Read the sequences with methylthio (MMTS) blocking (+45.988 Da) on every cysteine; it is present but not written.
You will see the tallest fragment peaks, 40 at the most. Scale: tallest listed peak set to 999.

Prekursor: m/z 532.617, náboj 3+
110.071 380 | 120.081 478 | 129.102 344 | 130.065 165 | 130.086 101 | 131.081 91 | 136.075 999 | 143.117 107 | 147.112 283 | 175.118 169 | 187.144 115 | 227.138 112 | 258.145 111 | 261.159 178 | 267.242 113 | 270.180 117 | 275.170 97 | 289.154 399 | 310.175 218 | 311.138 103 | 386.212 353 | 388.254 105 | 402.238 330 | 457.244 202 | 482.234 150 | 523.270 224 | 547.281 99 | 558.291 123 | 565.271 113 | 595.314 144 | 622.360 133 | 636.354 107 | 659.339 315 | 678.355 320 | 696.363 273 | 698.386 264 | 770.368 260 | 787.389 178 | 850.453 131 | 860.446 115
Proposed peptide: LSSHGITLQTTFYK
Confidence: very high, 99%
Mods: none
Chemical formula: C73H114N18O22
Calculated mass: 1594.8355 Da
Explained intensity: 61%
Backbone bonds with an ion: 9 of 13
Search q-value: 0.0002
Protein match: tRNA (guanosine(18)-2'-O)-methyltransferase (TRM3, Q07527)
Measured neutral mass: 1594.829 Da
What each peak is:
* 136.075 = immonium Y
* 120.081 = immonium F
* 289.154 = b6-H2O^2
* 110.071 = immonium H
* 129.102 = y1-H2O
* 678.355 = b7-H2O
* 659.339 = y5
* 147.112 = y1
* 696.363 = b7
* 770.368 = y6-NH3
* 310.175 = y2
* 457.244 = y3
* 787.389 = y6
* 482.234 = b5
* 595.314 = b6
* 558.291 = y4
* 311.138 = internal FY
* 130.086 = y1-NH3

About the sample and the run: Organism of origin: Saccharomyces cerevisiae. The sample: material: whole cell lysate, affinity pulldown eluate; medium: YPD; time: mid-exponential phase. For digestion, trypsin was used. Note that the instrument was Q Exactive.